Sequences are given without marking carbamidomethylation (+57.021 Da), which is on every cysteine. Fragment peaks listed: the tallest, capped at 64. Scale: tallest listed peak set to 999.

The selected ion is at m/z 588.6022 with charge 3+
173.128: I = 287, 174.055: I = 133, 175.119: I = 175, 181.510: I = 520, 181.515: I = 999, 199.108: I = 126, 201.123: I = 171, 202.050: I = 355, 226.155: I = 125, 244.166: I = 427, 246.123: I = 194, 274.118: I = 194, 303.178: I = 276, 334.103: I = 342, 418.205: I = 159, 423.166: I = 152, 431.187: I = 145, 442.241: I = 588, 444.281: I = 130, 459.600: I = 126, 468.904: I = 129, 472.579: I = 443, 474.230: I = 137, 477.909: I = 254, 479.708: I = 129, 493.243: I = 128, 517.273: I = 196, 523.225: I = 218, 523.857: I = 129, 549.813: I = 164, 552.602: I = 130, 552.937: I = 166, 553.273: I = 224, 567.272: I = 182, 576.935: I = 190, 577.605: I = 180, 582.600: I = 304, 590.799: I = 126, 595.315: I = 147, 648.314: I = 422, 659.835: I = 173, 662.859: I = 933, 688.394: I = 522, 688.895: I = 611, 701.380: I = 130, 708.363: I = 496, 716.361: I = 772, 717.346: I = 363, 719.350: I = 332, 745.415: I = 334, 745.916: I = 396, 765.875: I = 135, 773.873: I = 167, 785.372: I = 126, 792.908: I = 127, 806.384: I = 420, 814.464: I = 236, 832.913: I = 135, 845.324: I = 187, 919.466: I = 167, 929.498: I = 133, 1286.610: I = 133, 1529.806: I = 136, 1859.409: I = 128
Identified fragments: 175.119: y1; 303.178: y2; 418.205: y3; 517.273: y4; 648.314: y5; 719.350: y6; 806.384: y7; 919.466: y8; 845.324: b7; 423.166: b7++; 479.708: b8++; 523.225: b9++; 582.600: prec-H2O+++
Interpretation: WHDSTAM(+15.99)LSAMVDQR
ID confidence: 99%
Modified residues: oxidation on M7; Molecular formula: C73H114N22O25S2; Calculated mass: 1762.7767 Da; Matched intensity: 19%; Precursor neutral mass: 1762.785 Da

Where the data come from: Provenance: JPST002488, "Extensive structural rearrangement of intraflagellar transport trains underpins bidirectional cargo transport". The sample was taken from Chlamydomonas reinhardtii. Experimental condition: strain: CC-4422 (dhc1b-3, mt+); genotype: dhc1b-3 temperature-sensitive dynein-2 heavy chain mutant; material: cilia; treatment: 34 °C for 10 hours, in situ DSSO cross-linking; medium: Tris-acetate-phosphate (TAP); extract: DSSO cross-linked peptides, size exclusion chromatography fraction; fraction: SEC B12. Enzymatic digestion was performed using trypsin. Instrument of acquisition: Orbitrap Eclipse.